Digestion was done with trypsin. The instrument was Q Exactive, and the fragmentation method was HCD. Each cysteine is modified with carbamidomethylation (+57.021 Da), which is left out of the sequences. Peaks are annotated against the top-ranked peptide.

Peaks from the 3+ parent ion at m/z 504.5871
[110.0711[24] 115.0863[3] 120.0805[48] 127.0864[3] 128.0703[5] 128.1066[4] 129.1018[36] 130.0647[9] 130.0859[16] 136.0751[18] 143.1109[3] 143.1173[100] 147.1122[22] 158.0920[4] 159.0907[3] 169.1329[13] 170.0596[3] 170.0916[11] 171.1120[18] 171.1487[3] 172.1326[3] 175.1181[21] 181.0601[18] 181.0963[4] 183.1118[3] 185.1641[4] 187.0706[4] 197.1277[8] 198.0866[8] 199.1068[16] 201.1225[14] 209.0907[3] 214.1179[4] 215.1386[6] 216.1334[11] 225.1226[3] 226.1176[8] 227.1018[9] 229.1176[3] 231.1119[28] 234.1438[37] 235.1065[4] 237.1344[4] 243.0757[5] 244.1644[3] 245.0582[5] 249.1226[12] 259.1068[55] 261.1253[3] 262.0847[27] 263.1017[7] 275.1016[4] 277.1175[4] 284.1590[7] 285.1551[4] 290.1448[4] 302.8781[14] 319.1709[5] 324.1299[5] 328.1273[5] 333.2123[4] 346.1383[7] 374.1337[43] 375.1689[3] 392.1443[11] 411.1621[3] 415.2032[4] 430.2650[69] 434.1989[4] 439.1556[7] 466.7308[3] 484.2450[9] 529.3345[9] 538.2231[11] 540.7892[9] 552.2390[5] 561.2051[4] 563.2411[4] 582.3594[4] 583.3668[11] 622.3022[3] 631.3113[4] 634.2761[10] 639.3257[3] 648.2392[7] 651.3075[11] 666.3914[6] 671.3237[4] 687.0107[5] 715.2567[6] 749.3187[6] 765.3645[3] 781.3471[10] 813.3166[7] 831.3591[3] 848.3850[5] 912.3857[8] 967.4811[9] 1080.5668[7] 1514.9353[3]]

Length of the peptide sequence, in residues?
14 residues.

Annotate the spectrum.
* 147.1122 = y1 +K
* 234.1438 = y2 +S
* 333.2123 = y3 +V
* 430.2650 = y4 +P
* 529.3345 = y5 +V
* 666.3914 = y6 +H
* 967.4811 = y9 +DAD
* 484.2450 = y9(2+)
* 1080.5668 = y10 +L
* 540.7892 = y10(2+)
* 671.3237 = y12(2+) +NM[+15.9949]
* 171.1120 = b2 +AV
* 285.1551 = b3 +N
* 129.1018 = y1-18
* 130.0859 = y1-17
* 216.1334 = y2-18
* 639.3257 = y12-64(2+)
* 143.1173 = a2
* 284.1590 = int PVS
* 324.1299 = int ADH
* 375.1689 = int NM[+15.9949]L
* 439.1556 = int DADH
* 110.0711 = imm H

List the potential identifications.
AVNM[+15.9949]LDADHVPVSK, very high

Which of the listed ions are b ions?
b2 and b3.